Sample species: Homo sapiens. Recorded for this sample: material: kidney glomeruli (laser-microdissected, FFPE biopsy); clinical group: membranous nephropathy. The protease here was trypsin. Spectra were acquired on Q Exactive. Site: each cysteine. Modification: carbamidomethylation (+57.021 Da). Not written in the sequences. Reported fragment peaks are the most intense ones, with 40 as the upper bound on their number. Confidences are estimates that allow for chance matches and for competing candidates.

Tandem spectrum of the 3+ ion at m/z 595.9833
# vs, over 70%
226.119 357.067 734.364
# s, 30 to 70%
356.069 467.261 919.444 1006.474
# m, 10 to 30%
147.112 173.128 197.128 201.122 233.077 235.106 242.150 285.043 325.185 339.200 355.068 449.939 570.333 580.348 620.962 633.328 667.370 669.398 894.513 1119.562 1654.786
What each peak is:
147.112	y1+
734.364	y6+
919.444	y8+
1006.474	y9+
1119.562	y10+
201.122	b2+
667.370	b6+
173.128	a2+
339.200	internal PQI
467.261	internal PQIQ
Candidate: ISPQIQLSGQTEQTQK (highly likely, 90%)
Modifications: none | Theoretical neutral mass: 1784.9268 Da | Error: +0.7 ppm | Matched intensity: 41% | Bonds covered: 6 of 15 | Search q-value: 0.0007 | Source protein: Cornulin (CRNN, Q9UBG3) | Position in protein: 179-194 | Neutral mass: 1784.928 Da | Order taken from the database: I1-S2, P3-Q6, G9-Q10, T11-Q15